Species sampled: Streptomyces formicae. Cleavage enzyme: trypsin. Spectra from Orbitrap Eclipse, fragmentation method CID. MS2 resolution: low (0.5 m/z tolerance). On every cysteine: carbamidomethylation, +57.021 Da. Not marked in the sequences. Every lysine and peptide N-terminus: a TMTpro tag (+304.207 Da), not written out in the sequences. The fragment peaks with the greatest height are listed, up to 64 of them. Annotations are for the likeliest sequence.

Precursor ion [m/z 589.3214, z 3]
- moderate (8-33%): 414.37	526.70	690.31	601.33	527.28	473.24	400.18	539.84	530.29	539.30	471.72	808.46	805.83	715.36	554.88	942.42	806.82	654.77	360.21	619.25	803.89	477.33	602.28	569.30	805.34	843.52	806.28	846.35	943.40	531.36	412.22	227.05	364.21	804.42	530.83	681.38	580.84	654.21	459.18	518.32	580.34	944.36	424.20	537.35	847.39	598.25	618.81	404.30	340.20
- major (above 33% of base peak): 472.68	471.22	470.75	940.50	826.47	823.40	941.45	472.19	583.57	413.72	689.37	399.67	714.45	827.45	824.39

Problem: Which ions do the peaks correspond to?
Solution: 360.21 y3; 459.18 y4; 530.29 y5; 601.33 y6; 714.45 y7; 843.52 y8; 940.50 y9; 471.22 y9(2+); 539.30 y10(2+); 477.33 b2; 689.37 b4; 826.47 b5; 413.72 b5(2+); 526.70 b7(2+); 618.81 b9(2+); 808.46 b5-H2O; 690.31 b4+i; 715.36 y7+i; 827.45 b5+i

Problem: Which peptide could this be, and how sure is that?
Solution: TAPDHPELAAVGQR [99%]

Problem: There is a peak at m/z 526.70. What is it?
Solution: m/z 526.70 corresponds to b7(2+), i.e. the first 7 residues (TAPDHPE), charge 2+.

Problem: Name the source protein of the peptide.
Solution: Putative transmembrane protein (KY5_4007, A0A291QC46), residues 27 to 40.

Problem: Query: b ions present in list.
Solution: b2, b4, b5, b7 and b9.